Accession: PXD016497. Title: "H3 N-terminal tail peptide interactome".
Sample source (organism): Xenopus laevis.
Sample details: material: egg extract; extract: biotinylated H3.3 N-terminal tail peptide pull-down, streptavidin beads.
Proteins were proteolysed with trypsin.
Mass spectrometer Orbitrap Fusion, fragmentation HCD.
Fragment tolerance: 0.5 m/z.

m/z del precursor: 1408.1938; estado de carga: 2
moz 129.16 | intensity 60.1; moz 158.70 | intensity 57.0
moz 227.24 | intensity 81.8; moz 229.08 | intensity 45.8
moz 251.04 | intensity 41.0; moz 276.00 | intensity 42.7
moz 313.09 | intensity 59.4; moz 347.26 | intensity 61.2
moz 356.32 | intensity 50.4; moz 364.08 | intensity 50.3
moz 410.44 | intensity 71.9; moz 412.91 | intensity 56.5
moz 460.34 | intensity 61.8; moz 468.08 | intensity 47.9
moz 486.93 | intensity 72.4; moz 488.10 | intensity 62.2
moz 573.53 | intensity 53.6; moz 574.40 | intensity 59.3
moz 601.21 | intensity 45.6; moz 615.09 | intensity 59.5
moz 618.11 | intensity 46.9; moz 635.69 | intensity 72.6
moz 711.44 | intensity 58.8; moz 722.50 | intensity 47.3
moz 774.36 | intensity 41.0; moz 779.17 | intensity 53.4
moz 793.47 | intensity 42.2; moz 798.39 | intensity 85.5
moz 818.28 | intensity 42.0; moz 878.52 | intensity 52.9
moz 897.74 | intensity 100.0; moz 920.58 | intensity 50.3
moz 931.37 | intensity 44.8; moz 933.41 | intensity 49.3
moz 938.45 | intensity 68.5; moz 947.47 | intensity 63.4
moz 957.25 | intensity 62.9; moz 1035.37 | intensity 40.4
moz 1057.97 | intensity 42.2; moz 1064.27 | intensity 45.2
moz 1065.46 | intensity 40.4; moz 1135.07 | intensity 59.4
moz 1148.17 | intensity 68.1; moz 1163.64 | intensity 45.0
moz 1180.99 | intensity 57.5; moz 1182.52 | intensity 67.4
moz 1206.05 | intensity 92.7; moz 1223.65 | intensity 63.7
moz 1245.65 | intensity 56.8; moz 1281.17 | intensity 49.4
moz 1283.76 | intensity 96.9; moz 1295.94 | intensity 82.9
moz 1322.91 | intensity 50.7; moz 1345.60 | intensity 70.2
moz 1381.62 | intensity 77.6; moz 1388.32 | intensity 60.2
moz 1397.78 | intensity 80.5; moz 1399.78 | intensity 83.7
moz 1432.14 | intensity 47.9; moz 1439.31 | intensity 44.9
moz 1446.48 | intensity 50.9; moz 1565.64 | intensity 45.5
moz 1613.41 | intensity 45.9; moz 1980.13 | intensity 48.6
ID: LLETESFQNNEIDTGWLDHLIAEK (90%)
Modified residues: none; Calculated monoisotopic mass: 2814.3712 Da; Precursor error: +0.7 ppm; Explained intensity: 14%; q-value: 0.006; Protein: acetyl-CoA carboxylase (LOC108715603, A0A1L8HZX3); Protein positions: 700-723; Species: Xenopus laevis; Residues the ladder does not order: T4-I12, D13-W16, L17-H19, A22-K24
Peak assignments:
m/z 347.26: y3
m/z 460.34: y4
m/z 573.53: y5
m/z 938.45: y8
m/z 1397.78: y12
m/z 227.24: b2
m/z 356.32: b3
m/z 129.16: y1-18